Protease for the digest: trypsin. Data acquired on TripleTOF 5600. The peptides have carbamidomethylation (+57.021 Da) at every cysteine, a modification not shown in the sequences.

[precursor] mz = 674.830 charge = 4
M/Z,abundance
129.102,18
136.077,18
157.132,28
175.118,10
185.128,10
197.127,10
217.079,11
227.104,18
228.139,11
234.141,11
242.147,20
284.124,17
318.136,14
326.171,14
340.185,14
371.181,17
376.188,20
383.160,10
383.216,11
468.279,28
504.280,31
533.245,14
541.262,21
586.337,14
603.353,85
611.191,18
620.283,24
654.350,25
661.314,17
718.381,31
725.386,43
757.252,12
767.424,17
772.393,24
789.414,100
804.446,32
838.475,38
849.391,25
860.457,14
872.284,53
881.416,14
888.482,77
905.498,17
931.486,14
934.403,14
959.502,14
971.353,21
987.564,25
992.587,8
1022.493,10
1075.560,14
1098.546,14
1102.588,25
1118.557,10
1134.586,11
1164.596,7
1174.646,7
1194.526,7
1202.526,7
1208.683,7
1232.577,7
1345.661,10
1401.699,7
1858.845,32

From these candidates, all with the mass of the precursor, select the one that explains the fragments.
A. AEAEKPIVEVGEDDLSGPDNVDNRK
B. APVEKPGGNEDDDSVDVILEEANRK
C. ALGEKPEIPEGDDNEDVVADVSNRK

C, which is ALGEKPEIPEGDDNEDVVADVSNRK. Totals of matched b and y ions: 3 for A, 0 for B and 14 for C.

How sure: 0.99
Fragment assignments:
y4: 504.280
y5: 603.353
y6: 718.381
y7: 789.414
y8: 888.482
y9: 987.564
y10: 1102.588
y12: 1345.661
y17: 1858.845
y17 3+: 620.283
b2: 185.128
b3: 242.147
b7: 725.386
b8: 838.475
y1-H2O: 129.102
y5-NH3: 586.337
y7-NH3: 772.393
a2: 157.132
int. PE: 227.104
int. PEG: 284.124
int. PEI: 340.185
int. KPEI: 468.279